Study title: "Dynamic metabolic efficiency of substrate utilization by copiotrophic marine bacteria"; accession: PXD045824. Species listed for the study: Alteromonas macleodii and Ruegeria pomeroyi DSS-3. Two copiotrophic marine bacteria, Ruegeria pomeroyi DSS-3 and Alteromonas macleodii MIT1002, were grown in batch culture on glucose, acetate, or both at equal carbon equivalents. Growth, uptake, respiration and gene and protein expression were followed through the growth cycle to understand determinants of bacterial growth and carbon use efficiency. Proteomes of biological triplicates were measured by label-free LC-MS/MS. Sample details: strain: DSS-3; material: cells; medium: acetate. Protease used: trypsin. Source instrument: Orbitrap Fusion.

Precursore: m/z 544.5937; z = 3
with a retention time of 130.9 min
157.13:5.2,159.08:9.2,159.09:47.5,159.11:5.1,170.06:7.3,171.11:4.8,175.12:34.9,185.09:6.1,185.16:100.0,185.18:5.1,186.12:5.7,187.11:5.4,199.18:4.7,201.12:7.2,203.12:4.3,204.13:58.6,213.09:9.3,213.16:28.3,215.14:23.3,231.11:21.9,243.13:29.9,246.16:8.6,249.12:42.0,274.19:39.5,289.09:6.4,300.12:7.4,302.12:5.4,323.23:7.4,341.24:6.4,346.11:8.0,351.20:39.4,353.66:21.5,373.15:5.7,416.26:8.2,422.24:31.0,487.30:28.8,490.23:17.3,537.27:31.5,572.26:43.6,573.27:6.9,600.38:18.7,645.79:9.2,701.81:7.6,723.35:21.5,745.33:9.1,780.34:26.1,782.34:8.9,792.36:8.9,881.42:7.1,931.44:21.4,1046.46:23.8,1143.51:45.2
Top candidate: VLEFPDSVWDAFGK and a sodium ion in place of a proton (+21.982 Da), position not fixed by the fragments
Certainty: probable
Protein's organism: Ruegeria pomeroyi | Neutral mass: 1630.759 Da
Assigned peaks: y2 (204.13), y3 (351.20), y4 (422.24), y6 (745.33), y8 (931.44), y9 (1046.46), y10 (1143.51), y10++ (572.26), y11++ (645.79), b2 (213.16), y2-H2O (186.12), y2-NH3 (187.11), y12-NH3++ (701.81), a2 (185.16), PD-CO internal (185.09), PD internal (213.09), LE-CO internal (215.14), LE internal (243.13), PDS internal (300.12), imm W (159.09)